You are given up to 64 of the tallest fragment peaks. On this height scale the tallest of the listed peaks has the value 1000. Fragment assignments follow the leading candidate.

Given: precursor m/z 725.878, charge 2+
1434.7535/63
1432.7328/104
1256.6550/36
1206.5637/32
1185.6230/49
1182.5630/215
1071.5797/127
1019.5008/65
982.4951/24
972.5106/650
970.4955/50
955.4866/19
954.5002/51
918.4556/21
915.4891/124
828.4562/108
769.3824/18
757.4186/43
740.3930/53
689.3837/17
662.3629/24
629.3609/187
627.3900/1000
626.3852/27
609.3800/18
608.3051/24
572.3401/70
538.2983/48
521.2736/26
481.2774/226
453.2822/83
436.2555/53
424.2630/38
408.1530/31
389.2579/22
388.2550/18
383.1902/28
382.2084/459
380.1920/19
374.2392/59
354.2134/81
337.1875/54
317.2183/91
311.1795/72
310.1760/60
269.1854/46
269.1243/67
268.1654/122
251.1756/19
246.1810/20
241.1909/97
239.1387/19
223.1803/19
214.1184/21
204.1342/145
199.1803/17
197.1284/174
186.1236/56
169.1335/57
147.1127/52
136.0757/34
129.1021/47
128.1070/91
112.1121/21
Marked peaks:
y1 +K 147.1127
y2 +V 246.1810
y6 689.3837
y8 +ND 918.4556
y9 +T 1019.5008
y10 +Y 1182.5630
b2 +(ac)-LI 269.1854
y1-H2O 129.1021
b2-H2O 251.1756
a1 128.1070
a2 241.1909
Imm-Y 136.0757
Call: (ac)-LIYTNDKGEEVK - 35%

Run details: In terms of species, the sample is from Nicotiana benthamiana. Conditions of this sample: material: leaf nuclear fractions and isolated Cajal bodies; extract: fluorescence-activated sorted nuclei and particles, crosslink reversed; method: label-free, Orbitrap Exploris 480, top20 HCD; pooled peak list. Digested with trypsin. Where isotope peaks gave a fragment's charge, it was converted to its singly charged m/z.